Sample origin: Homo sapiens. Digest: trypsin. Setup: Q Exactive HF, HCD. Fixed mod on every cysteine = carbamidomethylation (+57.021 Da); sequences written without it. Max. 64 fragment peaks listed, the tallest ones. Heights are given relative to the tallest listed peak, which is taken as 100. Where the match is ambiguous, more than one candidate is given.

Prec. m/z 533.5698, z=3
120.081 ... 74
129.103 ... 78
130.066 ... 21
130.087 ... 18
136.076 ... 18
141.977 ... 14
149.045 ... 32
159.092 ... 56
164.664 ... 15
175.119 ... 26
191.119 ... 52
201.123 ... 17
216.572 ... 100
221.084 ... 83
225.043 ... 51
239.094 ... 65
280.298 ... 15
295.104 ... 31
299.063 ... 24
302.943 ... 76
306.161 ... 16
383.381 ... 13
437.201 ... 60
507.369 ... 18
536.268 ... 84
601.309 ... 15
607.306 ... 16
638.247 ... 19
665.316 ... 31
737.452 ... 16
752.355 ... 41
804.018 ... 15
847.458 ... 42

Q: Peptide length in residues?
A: 13 amino acid residues.

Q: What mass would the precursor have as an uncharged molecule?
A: Using (m/z − 1.00728) × 3, the mass is 1597.688 Da.

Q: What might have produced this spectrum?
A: KDDSTWNSEVMMR
Estimated confidence: 99%

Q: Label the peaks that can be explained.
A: y1 (175.12) | y2 (306.16) | y3 (437.20) | y4 (536.27) | y5 (665.32) | y6 (752.36) | W immonium (159.09)

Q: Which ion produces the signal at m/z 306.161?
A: m/z 306.161 represents y2, namely the last 2 residues (MR), charge 1+.

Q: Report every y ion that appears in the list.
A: y1, y2, y3, y4, y5 and y6.

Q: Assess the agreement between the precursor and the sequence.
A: Computed m/z 533.5694, giving +0.7 ppm error.

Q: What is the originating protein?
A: Sp110 nuclear body protein (SP110, Q9HB58), residues 399 to 411.